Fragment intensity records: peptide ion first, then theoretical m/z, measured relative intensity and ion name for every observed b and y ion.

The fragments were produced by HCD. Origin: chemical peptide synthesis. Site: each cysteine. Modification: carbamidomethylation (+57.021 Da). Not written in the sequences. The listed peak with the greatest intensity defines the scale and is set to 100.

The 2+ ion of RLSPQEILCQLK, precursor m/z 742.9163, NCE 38
147.113	60	y1
260.197	27	y2
356.193	30	b6^2
357.224	13	b3
388.255	7	y3
412.735	9	b7^2
548.286	10	y4
549.292	8	b9^2
582.336	15	b5
711.378	100	b6
824.462	66	b7
937.547	55	b8
1097.577	24	b9
1225.636	33	b10
1338.720	8	b11

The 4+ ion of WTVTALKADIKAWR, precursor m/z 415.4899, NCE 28
175.119	16	y1
216.621	2	y3^2
280.669	16	y4^2
288.134	5	b2
337.211	100	y5^2
361.198	14	y2
367.557	2	y9^3
391.236	3	y10^3
394.724	2	y6^2
424.919	14	y11^3
430.243	12	y7^2
432.235	89	y3
457.942	10	y12^3
491.624	15	y13^3
493.769	1	b9^2
494.290	27	y8^2
550.832	20	y9^2
560.330	27	y4
586.351	21	y10^2
636.875	78	y11^2
673.414	6	y5
686.409	3	y12^2
788.441	5	y6
800.466	8	b7
859.478	15	y7
987.573	3	y8

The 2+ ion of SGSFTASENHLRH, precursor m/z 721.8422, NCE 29
145.061	9	b2
156.077	59	y1
232.093	37	b3
312.178	43	y2
379.161	7	b4
425.262	31	y3
446.723	12	y7^2
480.209	16	b5
482.241	17	y8^2
532.765	43	y9^2
551.246	9	b6
562.321	23	y4
606.299	39	y10^2
638.278	3	b7
644.307	51	b12^2
649.815	36	y11^2
676.364	40	y5
678.326	16	y12^2
767.321	3	b8
805.406	31	y6
881.364	2	b9
892.438	100	y7
963.476	97	y8
1018.422	14	b10
1064.523	77	y9
1131.506	13	b11
1211.592	10	y10
1287.608	34	b12
1298.624	3	y11

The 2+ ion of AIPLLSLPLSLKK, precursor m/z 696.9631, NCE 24
185.128	2	b2
282.181	1	b3
395.265	3	b4
508.349	3	b5
604.902	100	y11^2
685.461	5	y6
798.545	2	y7
885.577	8	y8
998.661	6	y9
1208.798	6	y11

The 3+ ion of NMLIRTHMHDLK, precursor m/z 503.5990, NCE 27
147.113	30	y1
246.091	18	b2
260.197	62	y2
322.165	2	y5^2
359.175	7	b3
375.224	4	y3
433.737	1	b7^2
472.259	8	b4
499.257	1	b8^2
512.283	6	y4
519.269	8	y8^2
567.787	6	b9^2
575.811	37	y9^2
625.300	63	b10^2
632.353	100	y10^2
643.323	6	y5
681.842	8	b11^2
697.873	17	y11^2
780.382	3	y6
866.466	4	b7
997.507	3	b8

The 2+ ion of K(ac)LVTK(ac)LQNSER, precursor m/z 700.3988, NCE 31
175.119	10	y1
284.197	59	b2
304.162	3	y2
383.265	31	b3
391.194	8	y3
458.746	3	y7^2
484.313	5	b4
505.237	15	y4
509.270	5	y8^2
558.804	1	y9^2
633.295	25	y5
746.379	45	y6
767.503	1	b6
916.485	32	y7
1009.604	7	b8
1017.532	97	y8
1116.601	100	y9
1229.685	14	y10

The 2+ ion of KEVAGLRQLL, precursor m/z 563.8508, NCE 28
132.102	2	y1
245.186	2	y2
258.145	10	b2
357.213	15	b3
428.250	11	b4
441.761	7	b8^2
485.272	2	b5
498.303	31	b9^2
529.346	9	y4
598.356	4	b6
642.430	6	y5
699.451	45	y6
754.457	4	b7
770.488	70	y7
869.557	100	y8
882.516	3	b8
995.600	2	b9
998.599	85	y9